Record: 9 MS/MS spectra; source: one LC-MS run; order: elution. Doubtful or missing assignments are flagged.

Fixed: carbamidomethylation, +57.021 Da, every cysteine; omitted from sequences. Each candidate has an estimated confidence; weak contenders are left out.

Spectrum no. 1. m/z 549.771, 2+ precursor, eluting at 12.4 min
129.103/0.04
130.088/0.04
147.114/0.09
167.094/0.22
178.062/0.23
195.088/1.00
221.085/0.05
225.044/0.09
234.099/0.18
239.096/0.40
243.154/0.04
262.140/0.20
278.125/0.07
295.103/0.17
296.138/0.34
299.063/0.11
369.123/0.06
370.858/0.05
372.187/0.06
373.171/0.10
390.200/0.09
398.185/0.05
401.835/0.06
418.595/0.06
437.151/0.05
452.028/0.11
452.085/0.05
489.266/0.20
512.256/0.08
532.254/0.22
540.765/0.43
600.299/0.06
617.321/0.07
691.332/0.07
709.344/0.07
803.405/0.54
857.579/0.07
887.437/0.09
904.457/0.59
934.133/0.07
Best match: GHTWQVQDK (0.99)
Modified residues: none | Calculated monoisotopic mass: 1097.5254 Da
Interpreted peaks: 147.114 = y1 +K; 262.140 = y2 +D; 390.200 = y3 +Q; 489.266 = y4 +V; 617.321 = y5 +Q; 803.405 = y6 +W; 904.457 = y7 +T; 195.088 = b2 +GH; 296.138 = b3 +T; 709.344 = b6 +WQV; 129.103 = y1-H2O; 130.088 = y1-NH3; 372.187 = y3-H2O; 373.171 = y3-NH3; 600.299 = y5-NH3; 887.437 = y7-NH3; 512.256 = y8-H2O²⁺; 278.125 = b3-H2O; 691.332 = b6-H2O; 167.094 = a2; 540.765 = parent-H2O²⁺

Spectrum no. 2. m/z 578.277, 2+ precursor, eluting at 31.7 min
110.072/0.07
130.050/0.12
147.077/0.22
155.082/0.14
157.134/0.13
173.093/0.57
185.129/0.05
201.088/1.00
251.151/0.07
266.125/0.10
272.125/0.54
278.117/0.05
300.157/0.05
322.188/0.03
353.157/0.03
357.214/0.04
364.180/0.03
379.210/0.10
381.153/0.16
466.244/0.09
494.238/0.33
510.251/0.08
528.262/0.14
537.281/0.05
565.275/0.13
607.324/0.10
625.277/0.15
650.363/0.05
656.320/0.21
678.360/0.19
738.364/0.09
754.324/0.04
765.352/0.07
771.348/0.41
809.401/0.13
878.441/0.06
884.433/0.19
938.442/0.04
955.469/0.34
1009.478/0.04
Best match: AEALDGAHLMQ (0.99)
Modified residues: none | Calculated monoisotopic mass: 1154.5390 Da
Interpreted peaks: 147.077 = y1 +Q; 278.117 = y2 +M; 528.262 = y4 +HL; 300.157 = y5²⁺ +A; 656.320 = y6 +G; 771.348 = y7 +D; 884.433 = y8 +L; 955.469 = y9 +A; 201.088 = b2 +AE; 272.125 = b3 +A; 765.352 = b8; 878.441 = b9 +L; 1009.478 = b10 +M; 130.050 = y1-NH3; 510.251 = y4-H2O; 754.324 = y7-NH3; 938.442 = y9-NH3; 173.093 = a2; 157.134 = int(AL-CO); 185.129 = int(AL); 251.151 = int(HL); 266.125 = int(GAH); 322.188 = int(AHL); 379.210 = int(GAHL); 381.153 = int(DGAH); 110.072 = Imm-H

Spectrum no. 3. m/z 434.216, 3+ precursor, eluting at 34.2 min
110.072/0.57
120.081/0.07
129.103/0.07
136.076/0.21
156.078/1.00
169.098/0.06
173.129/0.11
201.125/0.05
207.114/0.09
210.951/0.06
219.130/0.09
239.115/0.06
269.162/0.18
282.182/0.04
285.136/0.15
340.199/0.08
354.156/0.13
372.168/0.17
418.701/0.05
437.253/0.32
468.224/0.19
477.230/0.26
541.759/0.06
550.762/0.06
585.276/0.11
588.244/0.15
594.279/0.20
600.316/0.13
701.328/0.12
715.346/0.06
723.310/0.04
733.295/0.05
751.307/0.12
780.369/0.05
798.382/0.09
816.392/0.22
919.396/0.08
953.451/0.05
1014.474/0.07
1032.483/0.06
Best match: LSFHTDYPALH (0.99)
Modified residues: none | Calculated monoisotopic mass: 1299.6248 Da
Interpreted peaks: 156.078 = y1 +H; 269.162 = y2 +L; 340.199 = y3 +A; 437.253 = y4 +P; 219.130 = y4²⁺; 600.316 = y5 +Y; 715.346 = y6 +D; 816.392 = y7 +T; 953.451 = y8 +H; 477.230 = y8²⁺; 550.762 = y9²⁺ +F; 594.279 = y10²⁺ +S; 201.125 = b2 +LS; 701.328 = b6; 1032.483 = b9 +YPA; 798.382 = y7-H2O; 468.224 = y8-H2O²⁺; 541.759 = y9-H2O²⁺; 585.276 = y10-H2O²⁺; 1014.474 = b9-H2O; 173.129 = a2; 169.098 = int(PA); 239.115 = int(HT); 282.182 = int(PAL); 285.136 = int(FH); 354.156 = int(SFH-H2O); 372.168 = int(SFH); 110.072 = Imm-H; 120.081 = Imm-F; 136.076 = Imm-Y

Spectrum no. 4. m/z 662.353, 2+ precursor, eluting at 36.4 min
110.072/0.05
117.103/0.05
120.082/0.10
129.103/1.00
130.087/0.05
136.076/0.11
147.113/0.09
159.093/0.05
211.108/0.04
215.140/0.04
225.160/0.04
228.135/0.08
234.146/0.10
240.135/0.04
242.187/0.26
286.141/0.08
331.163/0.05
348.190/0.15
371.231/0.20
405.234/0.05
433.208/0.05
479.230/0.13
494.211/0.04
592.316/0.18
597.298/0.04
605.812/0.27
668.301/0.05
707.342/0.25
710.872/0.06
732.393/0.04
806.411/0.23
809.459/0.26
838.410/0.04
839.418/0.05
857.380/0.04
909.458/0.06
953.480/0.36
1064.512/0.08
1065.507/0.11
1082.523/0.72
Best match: LKEFVDLMNSK (0.99)
Modified residues: none | Calculated monoisotopic mass: 1322.6904 Da
Interpreted peaks: 147.113 = y1 +K; 234.146 = y2 +S; 348.190 = y3 +N; 479.230 = y4 +M; 592.316 = y5 +L; 707.342 = y6 +D; 806.411 = y7 +V; 953.480 = y8 +F; 1082.523 = y9 +E; 605.812 = y10²⁺ +K; 242.187 = b2 +LK; 371.231 = b3 +E; 732.393 = b6 +FVD; 129.103 = y1-H2O; 130.087 = y1-NH3; 331.163 = y3-NH3; 1064.512 = y9-H2O; 597.298 = y10-NH3²⁺; 225.160 = b2-NH3; 120.082 = Imm-F

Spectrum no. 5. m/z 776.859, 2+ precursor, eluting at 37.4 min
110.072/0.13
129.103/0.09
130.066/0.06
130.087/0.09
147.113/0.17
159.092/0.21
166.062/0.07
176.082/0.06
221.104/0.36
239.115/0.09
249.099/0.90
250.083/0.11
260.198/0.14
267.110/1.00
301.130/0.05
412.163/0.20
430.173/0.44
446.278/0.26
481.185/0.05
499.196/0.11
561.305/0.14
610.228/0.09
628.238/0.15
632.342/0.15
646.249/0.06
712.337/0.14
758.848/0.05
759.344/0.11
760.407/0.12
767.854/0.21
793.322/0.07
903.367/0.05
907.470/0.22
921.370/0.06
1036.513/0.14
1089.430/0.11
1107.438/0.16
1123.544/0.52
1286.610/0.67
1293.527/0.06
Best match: EHYSEFQADWLK (0.99)
Modified residues: none | Calculated monoisotopic mass: 1551.6994 Da
Interpreted peaks: 147.113 = y1 +K; 260.198 = y2 +L; 446.278 = y3 +W; 561.305 = y4 +D; 632.342 = y5 +A; 760.407 = y6 +Q; 907.470 = y7 +F; 1036.513 = y8 +E; 1123.544 = y9 +S; 1286.610 = y10 +Y; 712.337 = y11²⁺ +H; 267.110 = b2 +EH; 430.173 = b3 +Y; 646.249 = b5 +SE; 793.322 = b6 +F; 921.370 = b7 +Q; 1107.438 = b9 +AD; 1293.527 = b10 +W; 129.103 = y1-H2O; 130.087 = y1-NH3; 249.099 = b2-H2O; 412.163 = b3-H2O; 499.196 = b4-H2O; 628.238 = b5-H2O; 903.367 = b7-H2O; 1089.430 = b9-H2O; 239.115 = a2; 767.854 = parent-H2O²⁺; 301.130 = int(HY); 110.072 = Imm-H; 159.092 = Imm-W

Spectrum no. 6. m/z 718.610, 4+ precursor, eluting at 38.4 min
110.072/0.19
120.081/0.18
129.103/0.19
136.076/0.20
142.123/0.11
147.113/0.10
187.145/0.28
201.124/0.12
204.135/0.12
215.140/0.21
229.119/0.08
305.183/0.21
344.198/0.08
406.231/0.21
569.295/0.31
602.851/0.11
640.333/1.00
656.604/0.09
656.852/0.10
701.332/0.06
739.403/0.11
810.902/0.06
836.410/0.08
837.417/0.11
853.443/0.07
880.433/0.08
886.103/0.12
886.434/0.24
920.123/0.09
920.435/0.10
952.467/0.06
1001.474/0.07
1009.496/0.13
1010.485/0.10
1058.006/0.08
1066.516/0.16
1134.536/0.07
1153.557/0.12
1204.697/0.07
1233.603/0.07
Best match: LTFYGHTWQVQDKIDANNVAYTTGK at M+1 (0.90)
Modified residues: none | Calculated monoisotopic mass: 2869.4035 Da
Interpreted peaks: 147.113 = y1 +K; 204.135 = y2 +G; 305.183 = y3 +T; 406.231 = y4 +T; 569.295 = y5 +Y; 640.333 = y6 +A; 739.403 = y7 +V; 853.443 = y8 +N; 1153.557 = y11 +DAN; 886.103 = y23³⁺; 215.140 = b2 +LT; 1134.536 = b9; 1233.603 = b10 +V; 952.467 = b16²⁺; 1009.496 = b17²⁺ +N; 1066.516 = b18²⁺ +N; 129.103 = y1-H2O; 810.902 = y15-NH3²⁺; 344.198 = b3-H2O; 1058.006 = b18-NH3²⁺; 187.145 = a2; 201.124 = int(ID-CO); 229.119 = int(ID); 110.072 = Imm-H; 120.081 = Imm-F; 136.076 = Imm-Y; 886.434 = y23³⁺ isotope

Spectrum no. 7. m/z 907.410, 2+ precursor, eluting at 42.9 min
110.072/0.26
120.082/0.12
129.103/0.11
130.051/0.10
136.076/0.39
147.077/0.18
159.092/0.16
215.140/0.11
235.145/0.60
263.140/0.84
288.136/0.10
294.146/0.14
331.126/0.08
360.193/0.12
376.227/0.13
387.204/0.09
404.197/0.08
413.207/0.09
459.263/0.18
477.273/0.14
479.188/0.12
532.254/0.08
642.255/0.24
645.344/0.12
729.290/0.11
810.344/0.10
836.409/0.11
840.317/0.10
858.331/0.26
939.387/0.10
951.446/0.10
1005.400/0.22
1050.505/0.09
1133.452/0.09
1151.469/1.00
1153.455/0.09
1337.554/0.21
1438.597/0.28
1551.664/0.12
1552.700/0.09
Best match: VYITWPDEHYSEFQ (0.99)
Modified residues: none | Calculated monoisotopic mass: 1812.7995 Da
Interpreted peaks: 147.077 = y1 +Q; 294.146 = y2 +F; 810.344 = y6; 939.387 = y7 +E; 1151.469 = y9 +PD; 1337.554 = y10 +W; 1438.597 = y11 +T; 263.140 = b2 +VY; 376.227 = b3 +I; 477.273 = b4 +T; 130.051 = y1-NH3; 1133.452 = y9-H2O; 459.263 = b4-H2O; 645.344 = b5-H2O; 235.145 = a2; 215.140 = int(IT); 288.136 = int(TW); 479.188 = int(PDEH); 642.255 = int(PDEHY); 729.290 = int(PDEHYS); 110.072 = Imm-H; 120.082 = Imm-F; 136.076 = Imm-Y; 159.092 = Imm-W

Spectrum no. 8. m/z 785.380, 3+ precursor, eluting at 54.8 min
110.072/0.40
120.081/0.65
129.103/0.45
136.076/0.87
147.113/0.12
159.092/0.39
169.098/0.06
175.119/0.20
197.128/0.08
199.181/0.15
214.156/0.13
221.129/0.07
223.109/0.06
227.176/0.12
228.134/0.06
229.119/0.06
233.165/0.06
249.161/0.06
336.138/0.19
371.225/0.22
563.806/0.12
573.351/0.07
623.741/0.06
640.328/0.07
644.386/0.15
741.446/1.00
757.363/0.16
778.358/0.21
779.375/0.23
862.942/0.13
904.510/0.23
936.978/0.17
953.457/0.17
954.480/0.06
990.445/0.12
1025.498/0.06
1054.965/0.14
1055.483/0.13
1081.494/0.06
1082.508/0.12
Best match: (carb)-Q(deam)ILWYDEEESLYPAVWLR (0.60); else (carb)-QILWYDEEESLYPAVWLR at M+1 (0.30)
Either deamidation, or the instrument picked a heavier isotope.
Interpreted peaks for the first candidate: 175.119 = y1 +R; 573.351 = y4 +VWL; 644.386 = y5 +A; 741.446 = y6 +P; 371.225 = y6²⁺; 904.510 = y7 +Y; 779.375 = parent-H2O³⁺; 169.098 = int(PA); 199.181 = int(IL-CO); 227.176 = int(IL); 136.076 = Imm-Y; 159.092 = Imm-W

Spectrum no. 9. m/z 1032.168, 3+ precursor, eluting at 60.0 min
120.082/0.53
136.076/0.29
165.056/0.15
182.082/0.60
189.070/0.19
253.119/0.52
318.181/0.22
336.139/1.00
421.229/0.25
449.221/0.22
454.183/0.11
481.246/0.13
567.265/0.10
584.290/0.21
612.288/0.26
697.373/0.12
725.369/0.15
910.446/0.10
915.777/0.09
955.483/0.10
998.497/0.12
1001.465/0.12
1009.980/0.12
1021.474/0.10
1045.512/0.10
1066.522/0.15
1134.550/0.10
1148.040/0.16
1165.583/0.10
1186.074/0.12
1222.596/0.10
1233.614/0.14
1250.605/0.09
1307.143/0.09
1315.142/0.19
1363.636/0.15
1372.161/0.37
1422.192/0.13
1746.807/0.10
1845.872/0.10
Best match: MGFLYLTFYGHTWQVQDKIDANNVAY (0.90)
Modified residues: none | Calculated monoisotopic mass: 3093.4695 Da
Interpreted peaks: 182.082 = y1 +Y; 253.119 = y2 +A; 1250.605 = y11; 189.070 = b2 +MG; 336.139 = b3 +F; 449.221 = b4 +L; 612.288 = b5 +Y; 725.369 = b6 +L; 1222.596 = b20²⁺; 1315.142 = b22²⁺ +AN; 1372.161 = b23²⁺ +N; 955.483 = b8-H2O; 1363.636 = b23-NH3²⁺; 421.229 = a4; 584.290 = a5; 697.373 = a6; 318.181 = int(GFL); 481.246 = int(GFLY); 120.082 = Imm-F; 136.076 = Imm-Y

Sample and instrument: The sample originates from Homo sapiens. Precursors were fragmented using HCD.